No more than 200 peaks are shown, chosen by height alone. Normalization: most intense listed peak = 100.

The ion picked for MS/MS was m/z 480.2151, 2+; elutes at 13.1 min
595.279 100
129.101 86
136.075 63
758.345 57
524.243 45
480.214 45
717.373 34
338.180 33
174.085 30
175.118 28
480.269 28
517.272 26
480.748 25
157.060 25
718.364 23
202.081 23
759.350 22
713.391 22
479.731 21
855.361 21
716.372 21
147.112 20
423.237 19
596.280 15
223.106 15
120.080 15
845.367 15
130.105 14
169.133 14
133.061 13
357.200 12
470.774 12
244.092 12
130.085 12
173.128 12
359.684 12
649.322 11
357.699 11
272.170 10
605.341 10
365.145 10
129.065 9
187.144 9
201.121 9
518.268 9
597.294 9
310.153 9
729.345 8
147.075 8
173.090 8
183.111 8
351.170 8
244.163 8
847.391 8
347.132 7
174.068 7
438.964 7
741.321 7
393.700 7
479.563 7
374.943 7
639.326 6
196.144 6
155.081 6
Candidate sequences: {"NSYAGEYR": "99%"}
Bond coverage: 6 of 7
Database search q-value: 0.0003
From protein: Basement membrane proteoglycan (unc-52, Q06561)
Protein positions: 2139-2146
Protein's organism: Caenorhabditis elegans
Measured neutral mass: 958.416 Da
Order taken from the database: G5-E6
Peak labels: y1 (175.118), y2 (338.180), y4 (524.243), y5 (595.279), y6 (758.345), y7 (845.367), b2 (202.081), b3 (365.145), y6-NH3 (741.321), b3-H2O (347.132), a2 (174.085), prec++ (480.214), internal AG (129.065), Y immonium (136.075), y5 isotope (596.280), y6 isotope (759.350)

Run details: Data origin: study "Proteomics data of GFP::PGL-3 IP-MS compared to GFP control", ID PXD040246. The sample was obtained from Caenorhabditis elegans. Recorded for this sample: material: embryos; treatment: heat stress (26 °C); extract: GFP-Trap immunoprecipitation. Digestion protease: trypsin. For these measurements the instrument was Orbitrap Exploris 480 and fragmentation was done by HCD.